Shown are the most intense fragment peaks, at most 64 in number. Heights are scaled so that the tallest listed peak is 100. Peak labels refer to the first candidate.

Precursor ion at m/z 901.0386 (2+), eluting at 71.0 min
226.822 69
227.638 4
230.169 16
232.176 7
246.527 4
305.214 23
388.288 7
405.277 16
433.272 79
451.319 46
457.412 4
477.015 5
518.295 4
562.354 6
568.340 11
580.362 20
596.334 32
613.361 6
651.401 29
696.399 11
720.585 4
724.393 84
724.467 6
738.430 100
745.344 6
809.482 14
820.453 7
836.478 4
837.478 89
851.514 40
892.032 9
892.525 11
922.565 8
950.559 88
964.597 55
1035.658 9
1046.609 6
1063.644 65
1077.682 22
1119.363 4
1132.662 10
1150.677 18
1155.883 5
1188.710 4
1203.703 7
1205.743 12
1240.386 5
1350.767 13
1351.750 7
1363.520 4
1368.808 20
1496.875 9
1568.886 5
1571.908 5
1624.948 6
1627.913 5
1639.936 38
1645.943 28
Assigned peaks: y1 +K[TMTpro] at 451.319; y2 +E at 580.362; y3 +A at 651.401; y4 +S at 738.430; y5 +I at 851.514; y6 +L at 964.597; y7 +I at 1077.682; y8 +Q at 1205.743; y9 +Y at 1368.808; b1 +[TMTpro]-Q at 433.272; b2 +Y at 596.334; b3 +Q at 724.393; b4 +I at 837.478; b5 +L at 950.559; b6 +I at 1063.644; b7 +S at 1150.677; b9 +AE at 1350.767; y2-H2O at 562.354; y8-NH3 at 1188.710; b4-NH3 at 820.453; b6-NH3 at 1046.609; b7-H2O at 1132.662; b8-H2O at 1203.703; a1 at 405.277; a2 at 568.340; a3 at 696.399; a4 at 809.482; a5 at 922.565; parent-H2O^2 at 892.032; parent-NH3^2 at 892.525; internal YQIL at 518.295; cleaved tag at 305.214
First choice: [TMTpro]-QYQILISAEK[TMTpro]
Confidence: 0.99
Modified residues: a TMTpro tag on the N-terminus and a TMTpro tag on K10
Chemical formula: C70[13C]14H139N15[15N]4O23
Calculated monoisotopic mass: 1800.0642 Da
Precursor mass error: -0.9 ppm
Explained intensity: 78%
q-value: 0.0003
Protein: Cation efflux system protein, AcrB/AcrD/AcrF family protein (Bd2226, Q6ML00)
Protein positions: 155-164
Organism: Bdellovibrio bacteriovorus
Precursor neutral mass: 1800.063 Da

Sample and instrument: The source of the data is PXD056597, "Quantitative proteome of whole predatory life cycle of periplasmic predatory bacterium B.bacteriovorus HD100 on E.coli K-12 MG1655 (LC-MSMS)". Biological source: Bdellovibrio bacteriovorus HD100. Sample details: strain: HD100 and K-12 MG1655; material: cell pellet; genotype: wild type; medium: Ca/HEPES buffer. The proteins were cleaved with trypsin. MS/MS acquired on Orbitrap Fusion Lumos.